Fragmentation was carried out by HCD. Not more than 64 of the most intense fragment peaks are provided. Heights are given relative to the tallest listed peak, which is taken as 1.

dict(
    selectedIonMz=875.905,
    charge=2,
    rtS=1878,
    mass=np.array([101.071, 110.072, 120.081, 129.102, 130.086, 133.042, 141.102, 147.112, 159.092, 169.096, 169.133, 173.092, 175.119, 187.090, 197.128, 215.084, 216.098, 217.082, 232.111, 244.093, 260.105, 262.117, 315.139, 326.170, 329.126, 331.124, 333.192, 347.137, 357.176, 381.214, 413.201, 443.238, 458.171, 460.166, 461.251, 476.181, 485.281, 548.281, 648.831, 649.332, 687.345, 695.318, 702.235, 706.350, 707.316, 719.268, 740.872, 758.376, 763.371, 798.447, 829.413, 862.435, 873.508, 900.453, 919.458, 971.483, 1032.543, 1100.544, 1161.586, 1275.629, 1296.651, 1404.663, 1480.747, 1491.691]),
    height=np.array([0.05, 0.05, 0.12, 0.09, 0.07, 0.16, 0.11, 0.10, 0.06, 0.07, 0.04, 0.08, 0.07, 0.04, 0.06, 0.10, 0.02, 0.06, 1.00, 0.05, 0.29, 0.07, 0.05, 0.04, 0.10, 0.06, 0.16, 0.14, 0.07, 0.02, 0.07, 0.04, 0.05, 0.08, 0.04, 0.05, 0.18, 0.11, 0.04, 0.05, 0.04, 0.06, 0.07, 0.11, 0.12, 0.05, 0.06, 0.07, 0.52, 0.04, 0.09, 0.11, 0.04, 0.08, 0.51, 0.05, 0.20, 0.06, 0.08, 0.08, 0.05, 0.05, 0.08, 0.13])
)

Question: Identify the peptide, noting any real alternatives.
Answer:
1) C[Carbamidomethyl]VSENELGVGGTSQWK	99%

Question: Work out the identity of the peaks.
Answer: 232.111 (a2); 763.371 (y7); 919.458 (y9); 260.105 (b2); 1032.543 (y10); 133.042 (a1); 333.192 (y2); 347.137 (b3); 1491.691 (y14); 862.435 (y8); 706.350 (y6); 548.281 (y4); 329.126 (b3-H2O); 147.112 (y1); 129.102 (y1-H2O); 1161.586 (y11); 460.166 (int. SENE); 1275.629 (y12); 357.176 (int. NEL); 702.235 (b6-NH3); 130.086 (y1-NH3); 217.082 (int. SE); 331.124 (int. SEN); 159.092 (imm W); 244.093 (int. EN); 719.268 (b6); 649.332 (y5); 1404.663 (y13); 101.071 (imm Q); 476.181 (b4); 458.171 (b4-H2O); 461.251 (y3); 443.238 (y3-H2O); 216.098 (int. SQ)

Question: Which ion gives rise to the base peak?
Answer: The peak at m/z 232.111 belongs to a2, i.e. the first 2 residues (CV), charge 1+, minus CO.